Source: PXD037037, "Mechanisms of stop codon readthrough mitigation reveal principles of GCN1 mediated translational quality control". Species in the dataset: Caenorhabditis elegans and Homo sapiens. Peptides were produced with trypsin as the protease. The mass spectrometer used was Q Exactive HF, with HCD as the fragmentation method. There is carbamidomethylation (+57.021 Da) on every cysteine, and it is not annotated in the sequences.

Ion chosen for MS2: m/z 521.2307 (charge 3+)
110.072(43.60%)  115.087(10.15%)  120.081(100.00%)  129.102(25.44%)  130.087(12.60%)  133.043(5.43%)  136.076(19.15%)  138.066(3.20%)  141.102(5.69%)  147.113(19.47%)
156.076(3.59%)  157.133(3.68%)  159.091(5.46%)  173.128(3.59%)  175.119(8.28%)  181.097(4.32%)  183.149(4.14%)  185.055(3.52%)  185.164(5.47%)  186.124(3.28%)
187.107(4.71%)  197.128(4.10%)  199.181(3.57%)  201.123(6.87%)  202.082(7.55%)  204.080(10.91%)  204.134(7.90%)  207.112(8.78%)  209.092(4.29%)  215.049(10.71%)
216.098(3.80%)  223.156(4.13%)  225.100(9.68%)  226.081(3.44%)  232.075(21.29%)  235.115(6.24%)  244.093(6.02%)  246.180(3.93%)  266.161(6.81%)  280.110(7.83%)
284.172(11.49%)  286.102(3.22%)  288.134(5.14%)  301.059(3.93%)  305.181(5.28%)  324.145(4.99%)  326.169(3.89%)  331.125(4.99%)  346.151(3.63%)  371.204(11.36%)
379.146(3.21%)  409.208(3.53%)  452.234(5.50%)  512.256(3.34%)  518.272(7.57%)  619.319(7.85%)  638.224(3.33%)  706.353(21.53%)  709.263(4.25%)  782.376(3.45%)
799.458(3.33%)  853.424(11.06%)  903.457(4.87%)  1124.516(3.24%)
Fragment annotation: [(147.11, "y(1) +K"), (284.17, "y(2) +H"), (371.20, "y(3) +S"), (518.27, "y(4) +F"), (619.32, "y(5) +T"), (706.35, "y(6) +S"), (853.42, "y(7) +F"), (232.08, "b(2) +AC"), (379.15, "b(3) +F"), (709.26, "b(6) +SNE"), (129.10, "y(1)-H2O"), (130.09, "y(1)-NH3"), (266.16, "y(2)-H2O"), (204.08, "a(2)"), (202.08, "int(SN)"), (216.10, "int(NE-CO)"), (225.10, "int(SH)"), (226.08, "int(NE-H2O)"), (244.09, "int(NE)"), (331.13, "int(SNE)"), (110.07, "immonium H"), (120.08, "immonium F"), (133.04, "immonium C(cam)")]
Candidate: ACFSNEFSTFSHK
Confidence in the match: 99%
Mods: only the fixed ones | Calculated mass: 1560.6667 Da | Mass error: +2.3 ppm | Share of listed intensity explained: 62% | Cleavages seen: 9 of 12 | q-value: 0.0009